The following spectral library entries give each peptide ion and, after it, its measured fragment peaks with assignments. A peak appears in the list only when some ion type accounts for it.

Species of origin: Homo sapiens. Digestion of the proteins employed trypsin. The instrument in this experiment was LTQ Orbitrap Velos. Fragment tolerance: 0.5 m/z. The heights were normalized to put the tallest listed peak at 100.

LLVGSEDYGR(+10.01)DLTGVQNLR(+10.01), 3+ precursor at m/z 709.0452
[227.06, 4] [b(2)]
[399.26, 2] [y(7)++]
[412.18, 2] [y(3)]
[513.28, 5] [y(9)++]
[540.22, 5] [y(4)]
[608.30, 8] [b(11)++]
[696.46, 19] [y(6)]
[797.34, 10] [y(7)]
[828.35, 9] [y(14)++]
[871.75, 10] [y(15)++]
[900.26, 52] [y(16)++]
[949.81, 100] [y(17)++]
[1215.50, 3] [b(11)]
Assignment confidence: 0.99

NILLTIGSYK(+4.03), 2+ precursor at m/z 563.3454
[200.07, 15] [a(2)]
[228.08, 17] [b(2)]
[313.04, 3] [a(3)]
[341.17, 20] [b(3)]
[401.20, 11] [y(3)]
[454.30, 14] [b(4)]
[458.23, 14] [y(4)]
[553.98, 87] [parent-H2O++]
[672.41, 30] [y(6)]
[785.41, 41] [y(7)]
[898.48, 100] [y(8)]
Assignment confidence: 0.95